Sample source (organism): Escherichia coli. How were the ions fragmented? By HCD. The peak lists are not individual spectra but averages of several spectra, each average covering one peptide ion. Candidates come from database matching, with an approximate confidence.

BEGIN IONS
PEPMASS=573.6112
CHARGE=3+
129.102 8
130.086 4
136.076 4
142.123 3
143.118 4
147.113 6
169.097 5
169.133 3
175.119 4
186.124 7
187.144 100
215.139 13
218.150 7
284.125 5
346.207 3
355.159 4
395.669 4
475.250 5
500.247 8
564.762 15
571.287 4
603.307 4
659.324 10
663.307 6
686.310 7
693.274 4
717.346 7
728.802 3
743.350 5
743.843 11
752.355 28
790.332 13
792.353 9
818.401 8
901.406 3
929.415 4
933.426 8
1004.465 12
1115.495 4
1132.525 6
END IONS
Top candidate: TIADK[Carboxymethyl]QADTNQEQAK [0.99]
Molecular formula: C69H115N21O30
Theoretical neutral mass: 1717.8119 Da
Backbone bonds with an ion: 11 of 14
Organism: Escherichia coli
Residues whose order the peaks leave open: T1-I2, A3-K5
Peak labels: 129.102 -> y1-H2O+, 130.086 -> y1-NH3+, 147.113 -> y1+, 187.144 -> a2+, 215.139 -> b2+, 218.150 -> y2+, 346.207 -> y3+, 475.250 -> y4+, 603.307 -> y5+, 717.346 -> y6+, 743.843 -> y13-H2O++, 818.401 -> y7+, 933.426 -> y8+, 1004.465 -> y9+, 1115.495 -> y10-NH3+, 1132.525 -> y10+